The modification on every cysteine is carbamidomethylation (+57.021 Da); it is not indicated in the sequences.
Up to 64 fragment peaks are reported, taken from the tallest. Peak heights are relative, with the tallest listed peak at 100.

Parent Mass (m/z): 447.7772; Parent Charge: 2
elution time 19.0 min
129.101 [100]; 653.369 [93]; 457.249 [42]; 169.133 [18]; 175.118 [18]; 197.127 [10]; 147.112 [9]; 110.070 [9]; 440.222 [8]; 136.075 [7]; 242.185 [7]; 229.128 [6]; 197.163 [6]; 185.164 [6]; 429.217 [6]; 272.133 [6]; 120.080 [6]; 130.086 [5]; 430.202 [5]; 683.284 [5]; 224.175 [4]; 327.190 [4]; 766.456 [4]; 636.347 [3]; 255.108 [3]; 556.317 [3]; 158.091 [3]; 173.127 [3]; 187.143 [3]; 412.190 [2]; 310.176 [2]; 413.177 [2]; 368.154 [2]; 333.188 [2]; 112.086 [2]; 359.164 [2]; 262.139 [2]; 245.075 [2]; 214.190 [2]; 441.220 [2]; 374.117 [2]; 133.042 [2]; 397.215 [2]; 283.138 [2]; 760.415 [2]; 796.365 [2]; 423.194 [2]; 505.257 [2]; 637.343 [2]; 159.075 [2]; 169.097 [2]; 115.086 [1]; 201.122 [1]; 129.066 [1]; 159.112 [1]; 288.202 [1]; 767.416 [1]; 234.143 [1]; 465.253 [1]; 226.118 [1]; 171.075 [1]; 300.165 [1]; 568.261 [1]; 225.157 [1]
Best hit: KIPVPANR
Confidence: 99%
PTMs: none
Calculated monoisotopic mass: 893.5447 Da
Mass error: -5.4 ppm
Species: Homo sapiens
Measured neutral mass: 893.540 Da
Annotated peaks: 112.086 Imm-R-NH3 | 158.091 y1-NH3 | 169.097 PA internal | 169.133 PV-CO internal | 175.118 y1 | 197.127 PV internal | 214.190 a2 | 224.175 b2-H2O | 225.157 b2-NH3 | 229.128 y4++ | 242.185 b2 | 272.133 y2-NH3 | 283.138 PAN internal | 327.190 y6++ | 440.222 y4-NH3 | 457.249 y4 | 556.317 y5 | 636.347 y6-NH3 | 653.369 y6 | 766.456 y7

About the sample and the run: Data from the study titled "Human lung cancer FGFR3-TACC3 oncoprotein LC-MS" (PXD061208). Sampled organism(s): Homo sapiens. Sample conditions: strain: A549; material: cell lysate immunoprecipitate; extract: anti-FLAG immunoprecipitation. Digestion was done with trypsin. Spectra were recorded on Orbitrap Exploris 480 using HCD fragmentation.